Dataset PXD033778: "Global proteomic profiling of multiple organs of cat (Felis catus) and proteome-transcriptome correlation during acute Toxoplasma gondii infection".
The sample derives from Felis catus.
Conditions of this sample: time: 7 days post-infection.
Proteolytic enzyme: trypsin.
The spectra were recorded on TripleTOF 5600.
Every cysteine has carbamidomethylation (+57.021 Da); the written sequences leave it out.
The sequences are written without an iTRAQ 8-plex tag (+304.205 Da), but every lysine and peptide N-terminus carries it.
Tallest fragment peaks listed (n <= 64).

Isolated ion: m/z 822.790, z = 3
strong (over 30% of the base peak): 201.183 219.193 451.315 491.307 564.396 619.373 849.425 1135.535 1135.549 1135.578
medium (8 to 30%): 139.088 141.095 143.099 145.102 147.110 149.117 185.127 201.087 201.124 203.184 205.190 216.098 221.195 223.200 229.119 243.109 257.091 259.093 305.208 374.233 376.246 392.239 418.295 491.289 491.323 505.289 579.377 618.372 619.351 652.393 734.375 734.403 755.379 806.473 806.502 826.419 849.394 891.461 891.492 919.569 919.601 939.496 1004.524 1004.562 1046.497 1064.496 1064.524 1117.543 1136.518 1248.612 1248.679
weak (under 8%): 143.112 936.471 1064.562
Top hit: AYSEALAAFGNGALFVEK
Match confidence: 65%
Also possible: SVQNDSQAIAEVLNQLK picked at isotope +1 (5%); something unlisted (30%)
Fragment annotation (top candidate): {"305.208": "intact tag", "376.246": "b1", "451.315": "y1", "755.379": "b4", "826.419": "b5", "939.496": "b6"}